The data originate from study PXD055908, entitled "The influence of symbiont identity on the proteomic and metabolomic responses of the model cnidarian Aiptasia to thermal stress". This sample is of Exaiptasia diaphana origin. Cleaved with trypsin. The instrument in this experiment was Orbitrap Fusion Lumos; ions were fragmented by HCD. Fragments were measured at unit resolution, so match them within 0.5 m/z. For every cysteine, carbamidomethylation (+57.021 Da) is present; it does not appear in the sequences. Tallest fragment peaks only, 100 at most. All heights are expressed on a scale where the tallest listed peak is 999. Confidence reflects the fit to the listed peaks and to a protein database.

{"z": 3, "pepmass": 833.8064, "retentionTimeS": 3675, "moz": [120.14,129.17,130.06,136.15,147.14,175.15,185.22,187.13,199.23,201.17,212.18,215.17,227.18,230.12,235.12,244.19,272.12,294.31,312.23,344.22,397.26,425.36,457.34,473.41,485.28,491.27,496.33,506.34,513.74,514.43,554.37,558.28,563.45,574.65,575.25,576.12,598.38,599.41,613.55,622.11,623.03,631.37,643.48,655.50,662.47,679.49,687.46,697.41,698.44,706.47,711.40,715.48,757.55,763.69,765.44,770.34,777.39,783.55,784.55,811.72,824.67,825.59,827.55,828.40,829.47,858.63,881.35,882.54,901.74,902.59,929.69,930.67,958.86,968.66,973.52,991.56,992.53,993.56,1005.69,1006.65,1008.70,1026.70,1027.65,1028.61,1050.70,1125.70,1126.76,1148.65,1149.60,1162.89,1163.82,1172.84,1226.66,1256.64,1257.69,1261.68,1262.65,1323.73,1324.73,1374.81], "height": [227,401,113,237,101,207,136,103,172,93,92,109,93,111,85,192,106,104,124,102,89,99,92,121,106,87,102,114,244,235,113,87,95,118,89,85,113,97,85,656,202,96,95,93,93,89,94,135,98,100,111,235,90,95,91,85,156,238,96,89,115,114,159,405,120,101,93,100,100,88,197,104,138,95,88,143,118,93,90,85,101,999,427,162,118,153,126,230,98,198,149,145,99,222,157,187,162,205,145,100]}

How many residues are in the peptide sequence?
Number of residues: 23.

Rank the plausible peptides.
GDVYASAIKNELLVPTILETKPK
Assignment confidence: very high

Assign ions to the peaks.
147.14: y1 +K, 244.19: y2 +P, 473.41: y4 +TK, 715.48: y6 +LE, 929.69: y8 +TI, 1026.70: y9 +P, 1125.70: y10 +V, 272.12: b3 +GDV, 506.34: b5 +YA, 777.39: b8 +SAI, 1148.65: b11 +KNE, 1261.68: b12 +L, 631.37: b12^2, 1374.81: b13 +L, 129.17: y1-18, 227.18: y2-17, 697.41: y6-18, 991.56: a10, 136.15: immonium Y, 930.67: y8+i, 1027.65: y9+i, 1126.76: y10+i, 1149.60: b11+i, 1262.65: b12+i